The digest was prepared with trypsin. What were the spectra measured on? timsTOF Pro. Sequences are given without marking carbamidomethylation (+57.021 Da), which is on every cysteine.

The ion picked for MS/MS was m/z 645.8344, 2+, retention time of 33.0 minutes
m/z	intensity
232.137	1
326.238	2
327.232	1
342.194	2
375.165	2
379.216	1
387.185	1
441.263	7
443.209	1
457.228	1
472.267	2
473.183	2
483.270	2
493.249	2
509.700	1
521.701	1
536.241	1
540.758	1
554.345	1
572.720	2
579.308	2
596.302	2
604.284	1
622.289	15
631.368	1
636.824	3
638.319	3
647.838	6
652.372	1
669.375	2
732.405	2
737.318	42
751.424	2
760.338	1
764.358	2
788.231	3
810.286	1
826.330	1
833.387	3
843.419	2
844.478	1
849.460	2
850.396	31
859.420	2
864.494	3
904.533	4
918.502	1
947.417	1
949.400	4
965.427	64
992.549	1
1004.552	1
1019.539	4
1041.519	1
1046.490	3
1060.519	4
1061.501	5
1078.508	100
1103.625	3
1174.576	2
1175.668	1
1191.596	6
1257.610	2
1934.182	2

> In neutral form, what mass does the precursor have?
1289.654 Da. Working: subtract the proton mass 1.00728 from the m/z, then multiply by 2.

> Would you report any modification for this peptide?
None.

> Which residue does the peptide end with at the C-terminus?
The residue is arginine (R).

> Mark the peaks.
232.14 y2 | 379.22 y3 | 493.25 y4 | 622.29 y5 | 737.32 y6 | 850.40 y7 | 965.43 y8 | 1078.51 y9 | 1191.60 y10 | 596.30 y10^2 | 326.24 b3 | 441.26 b4 | 554.35 b5 | 669.38 b6 | 604.28 y5-H2O | 833.39 y7-NH3 | 947.42 y8-H2O | 1060.52 y9-H2O | 1061.50 y9-NH3 | 1174.58 y10-NH3 | 1041.52 b9-H2O | 636.82 precursor-H2O^2 | 457.23 int LDLD | 473.18 int DLDE

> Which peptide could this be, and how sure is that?
VILDLDENFGR
ID confidence: confident

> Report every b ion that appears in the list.
b3, b4, b5 and b6.